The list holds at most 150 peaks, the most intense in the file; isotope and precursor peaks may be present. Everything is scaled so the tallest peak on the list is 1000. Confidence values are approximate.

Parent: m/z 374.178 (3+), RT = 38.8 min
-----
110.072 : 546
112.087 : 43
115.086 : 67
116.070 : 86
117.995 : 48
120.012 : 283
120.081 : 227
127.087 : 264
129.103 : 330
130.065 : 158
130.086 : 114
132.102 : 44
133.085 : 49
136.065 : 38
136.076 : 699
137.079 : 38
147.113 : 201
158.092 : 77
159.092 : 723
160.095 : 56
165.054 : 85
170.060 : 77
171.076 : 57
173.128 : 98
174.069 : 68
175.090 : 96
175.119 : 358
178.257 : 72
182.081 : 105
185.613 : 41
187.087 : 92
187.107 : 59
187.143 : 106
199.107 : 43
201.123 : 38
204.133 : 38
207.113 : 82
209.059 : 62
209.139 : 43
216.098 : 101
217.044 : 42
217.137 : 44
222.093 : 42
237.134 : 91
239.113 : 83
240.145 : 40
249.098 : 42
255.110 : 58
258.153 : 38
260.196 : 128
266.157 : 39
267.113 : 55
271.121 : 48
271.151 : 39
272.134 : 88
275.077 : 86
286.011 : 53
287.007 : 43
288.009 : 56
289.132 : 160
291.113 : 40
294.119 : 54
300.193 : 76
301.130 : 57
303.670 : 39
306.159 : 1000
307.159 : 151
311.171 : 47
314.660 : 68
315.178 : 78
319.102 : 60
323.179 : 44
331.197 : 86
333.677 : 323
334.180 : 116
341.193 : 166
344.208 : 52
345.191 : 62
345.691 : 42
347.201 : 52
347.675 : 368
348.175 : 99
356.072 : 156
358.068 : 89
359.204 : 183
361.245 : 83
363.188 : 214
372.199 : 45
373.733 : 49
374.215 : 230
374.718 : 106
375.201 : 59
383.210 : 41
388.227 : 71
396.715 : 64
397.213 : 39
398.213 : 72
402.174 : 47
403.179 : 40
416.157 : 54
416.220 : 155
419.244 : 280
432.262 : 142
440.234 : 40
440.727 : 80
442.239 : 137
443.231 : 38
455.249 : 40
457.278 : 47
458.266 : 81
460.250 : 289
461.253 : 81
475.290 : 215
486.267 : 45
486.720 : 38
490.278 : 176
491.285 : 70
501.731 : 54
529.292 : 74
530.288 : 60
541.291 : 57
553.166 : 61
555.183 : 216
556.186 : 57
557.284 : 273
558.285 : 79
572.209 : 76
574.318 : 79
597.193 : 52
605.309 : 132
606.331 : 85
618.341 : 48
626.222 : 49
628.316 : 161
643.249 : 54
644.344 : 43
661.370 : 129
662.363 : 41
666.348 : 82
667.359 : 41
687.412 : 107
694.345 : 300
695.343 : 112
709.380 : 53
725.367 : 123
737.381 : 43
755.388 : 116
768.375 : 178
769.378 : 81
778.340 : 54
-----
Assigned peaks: 110.072 immonium H; 112.087 immonium R-NH3; 136.076 immonium Y; 137.079 immonium Y+i; 158.092 y_1-NH3; 175.119 y_1; 216.098 b_2; 289.132 y_2-NH3; 306.159 y_2; 307.159 y_2+i; 402.174 int THY; 416.157 int HYD; 419.244 y_3; 490.278 y_4; 491.285 y_4+i; 605.309 y_5; 768.375 y_6; 769.378 y_6+i
Assignment: NTHYDAIMR
Estimated confidence: 99%
Modified residues: none
Elemental formula: C47H73N15O15S
Calculated mass: 1119.5131 Da
Share of listed intensity explained: 25%
Bond coverage: 7 of 8
Taxon: Homo sapiens

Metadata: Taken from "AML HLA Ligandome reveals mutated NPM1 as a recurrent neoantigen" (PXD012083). The sample derives from Homo sapiens. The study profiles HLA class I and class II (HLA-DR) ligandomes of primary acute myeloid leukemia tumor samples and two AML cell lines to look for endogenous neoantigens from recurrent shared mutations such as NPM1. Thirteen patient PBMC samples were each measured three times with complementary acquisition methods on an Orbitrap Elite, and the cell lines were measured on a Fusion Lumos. Enzyme: none (no digestion step). For these spectra the fragmentation method was HCD.